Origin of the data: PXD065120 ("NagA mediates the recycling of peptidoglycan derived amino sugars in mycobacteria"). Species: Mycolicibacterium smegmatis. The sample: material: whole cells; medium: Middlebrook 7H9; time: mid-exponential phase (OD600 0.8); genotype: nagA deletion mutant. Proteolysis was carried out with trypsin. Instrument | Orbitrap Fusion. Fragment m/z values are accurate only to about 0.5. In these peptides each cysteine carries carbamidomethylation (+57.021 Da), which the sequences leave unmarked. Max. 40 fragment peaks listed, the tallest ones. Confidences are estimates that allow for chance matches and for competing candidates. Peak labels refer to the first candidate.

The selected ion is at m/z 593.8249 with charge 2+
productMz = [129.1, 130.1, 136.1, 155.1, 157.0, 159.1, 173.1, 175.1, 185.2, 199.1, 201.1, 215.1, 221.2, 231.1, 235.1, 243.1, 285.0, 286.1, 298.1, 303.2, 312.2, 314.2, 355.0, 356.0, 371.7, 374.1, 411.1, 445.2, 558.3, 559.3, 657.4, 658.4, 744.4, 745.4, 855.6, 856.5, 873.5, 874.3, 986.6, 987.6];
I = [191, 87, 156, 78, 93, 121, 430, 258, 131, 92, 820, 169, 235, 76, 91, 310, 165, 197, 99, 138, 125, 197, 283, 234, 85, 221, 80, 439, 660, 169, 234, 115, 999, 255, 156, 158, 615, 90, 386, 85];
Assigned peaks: 175.1 y1 +R, 303.2 y3 +GA, 374.1 y4 +A, 445.2 y5 +A, 558.3 y6 +L, 657.4 y7 +V, 744.4 y8 +S, 873.5 y9 +E, 986.6 y10 +L, 201.1 b2 +AE, 314.2 b3 +L, 157.0 y1-18, 173.1 a2, 286.1 a3 or y3-17, 856.5 y9-17 or a9, 559.3 y6 iso1, 658.4 y7 iso1, 745.4 y8 iso1, 874.3 y9 iso1, 987.6 y10 iso1
Possible sequences: {"AELESVLAAGAR": 0.99}
Elemental formula: C50H87N15O18 | Theoretical neutral mass: 1185.6354 Da | Precursor mass error: -0.1 ppm | Share of listed intensity explained: 69% | Bonds covered: 9 of 11 | Taxon: Mycolicibacterium smegmatis | Observed mass: 1185.635 Da | Order taken from the database: A1-E2, G10-A11